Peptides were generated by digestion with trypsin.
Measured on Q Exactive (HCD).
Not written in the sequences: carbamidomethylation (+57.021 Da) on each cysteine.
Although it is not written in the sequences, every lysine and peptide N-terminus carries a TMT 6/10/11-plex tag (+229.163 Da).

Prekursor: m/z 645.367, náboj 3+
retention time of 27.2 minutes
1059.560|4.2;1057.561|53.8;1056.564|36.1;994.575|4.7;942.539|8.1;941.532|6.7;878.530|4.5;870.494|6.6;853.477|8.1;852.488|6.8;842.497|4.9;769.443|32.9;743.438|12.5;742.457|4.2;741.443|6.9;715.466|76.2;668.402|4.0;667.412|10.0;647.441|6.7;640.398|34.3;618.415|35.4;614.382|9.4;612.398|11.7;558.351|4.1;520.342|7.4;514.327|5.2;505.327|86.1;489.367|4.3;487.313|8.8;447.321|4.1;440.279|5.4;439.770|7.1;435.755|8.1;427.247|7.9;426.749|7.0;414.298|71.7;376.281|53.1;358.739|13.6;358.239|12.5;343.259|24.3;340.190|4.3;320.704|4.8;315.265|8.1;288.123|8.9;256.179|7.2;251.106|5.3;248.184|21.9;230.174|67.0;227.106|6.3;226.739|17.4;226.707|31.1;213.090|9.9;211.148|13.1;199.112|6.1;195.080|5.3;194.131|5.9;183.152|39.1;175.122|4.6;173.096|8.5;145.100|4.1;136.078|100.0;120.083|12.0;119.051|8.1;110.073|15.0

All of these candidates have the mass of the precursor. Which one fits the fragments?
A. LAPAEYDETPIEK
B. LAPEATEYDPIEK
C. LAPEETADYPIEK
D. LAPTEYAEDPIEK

Option C: LAPEETADYPIEK. b and y ions that find a matching peak: 7 for A, 9 for B, 14 for C and 9 for D.

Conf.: very strong
What each peak is: y1 376.281; y2 505.327; y3 618.415; y4 715.466; y4++ 358.239; y5 878.530; y5++ 439.770; b1 343.259; b2 414.298; b4 640.398; b5 769.443; b6 870.494; b7 941.532; b8 1056.564; y2-H2O 487.313; b6-H2O 852.488; a1 315.265; a4 612.398; a5 741.443; a6 842.497; internal TA-CO 145.100; internal TA 173.096; internal PI-CO 183.152; internal PE-CO 199.112; internal PI 211.148; internal PE 227.106; internal TAD 288.123; internal PIE 340.190; Y immonium 136.078; intact tag 230.174; y5++ isotope 440.279; a5 isotope 742.457